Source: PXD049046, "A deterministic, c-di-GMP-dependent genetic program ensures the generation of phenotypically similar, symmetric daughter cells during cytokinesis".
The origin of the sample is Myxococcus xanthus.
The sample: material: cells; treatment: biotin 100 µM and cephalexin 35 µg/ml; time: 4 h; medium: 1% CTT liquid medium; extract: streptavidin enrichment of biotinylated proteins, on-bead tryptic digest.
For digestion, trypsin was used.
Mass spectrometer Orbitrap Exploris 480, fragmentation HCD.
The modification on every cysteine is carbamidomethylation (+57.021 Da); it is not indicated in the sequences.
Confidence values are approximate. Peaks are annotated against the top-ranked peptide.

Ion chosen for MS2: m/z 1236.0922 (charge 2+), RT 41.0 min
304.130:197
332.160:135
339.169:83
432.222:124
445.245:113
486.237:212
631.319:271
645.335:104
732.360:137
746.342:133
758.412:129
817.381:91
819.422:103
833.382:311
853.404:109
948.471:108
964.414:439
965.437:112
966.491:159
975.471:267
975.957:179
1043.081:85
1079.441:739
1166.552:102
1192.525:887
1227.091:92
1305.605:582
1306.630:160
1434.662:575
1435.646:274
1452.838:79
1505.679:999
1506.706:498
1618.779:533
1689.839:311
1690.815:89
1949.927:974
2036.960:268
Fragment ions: {"432.22": "y3 +QER", "631.32": "y5 +AQ", "746.34": "y6 +D", "833.38": "y7 +S", "964.41": "y8 +M", "1079.44": "y9 +D", "1192.53": "y10 +L", "1305.61": "y11 +I", "1434.66": "y12 +E", "1505.68": "y13 +A", "1618.78": "y14 +L", "1689.84": "y15 +A", "1949.93": "y17 +PY", "975.47": "y17++", "2036.96": "y18 +S", "853.40": "b8", "966.49": "b9 +L", "1166.55": "b11 +AE", "304.13": "b3-H2O", "948.47": "b9-H2O", "1227.09": "precursor-H2O++", "332.16": "PYA internal", "445.25": "PYAL internal"}
Potential peptides:
  FSSLSPYALAEILDMSDAQQER [0.99]
Mods: none
Chemical formula: C107H167N27O38S
Monoisotopic mass: 2470.1686 Da
Explained intensity: 78%
Cleavages seen: 14 of 21
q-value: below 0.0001
Measured neutral mass: 2470.170 Da